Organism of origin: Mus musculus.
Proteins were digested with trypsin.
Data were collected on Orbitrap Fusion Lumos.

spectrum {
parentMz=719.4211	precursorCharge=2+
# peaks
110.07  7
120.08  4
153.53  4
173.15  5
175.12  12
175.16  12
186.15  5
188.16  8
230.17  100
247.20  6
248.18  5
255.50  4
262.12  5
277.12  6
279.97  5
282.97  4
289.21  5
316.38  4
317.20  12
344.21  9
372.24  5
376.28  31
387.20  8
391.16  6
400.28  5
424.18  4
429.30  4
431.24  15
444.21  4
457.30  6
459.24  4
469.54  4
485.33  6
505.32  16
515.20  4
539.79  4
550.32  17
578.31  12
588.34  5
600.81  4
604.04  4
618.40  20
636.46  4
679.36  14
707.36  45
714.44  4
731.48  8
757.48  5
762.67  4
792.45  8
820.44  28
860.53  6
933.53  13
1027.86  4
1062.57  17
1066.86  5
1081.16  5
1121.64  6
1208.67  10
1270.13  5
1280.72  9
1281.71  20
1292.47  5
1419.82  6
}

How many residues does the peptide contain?
Residues: 8.

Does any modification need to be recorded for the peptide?
Yes - a TMT 6/10/11-plex tag on the N-terminus and a TMT 6/10/11-plex tag on K8.

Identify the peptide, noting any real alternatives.
(tmt)-SNFELLEK(tmt), very strong

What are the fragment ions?
imm. F: 120.08
tag ion: 230.17
a1: 289.21
b1: 317.20
y1: 376.28
internal-NFE: 391.16
b2: 431.24
y2: 505.32
a3: 550.32
b3: 578.31
y3: 618.40
a4: 679.36
b4: 707.36
y4: 731.48
a5: 792.45
b5: 820.44
y5: 860.53
b6: 933.53
b7: 1062.57
y7: 1121.64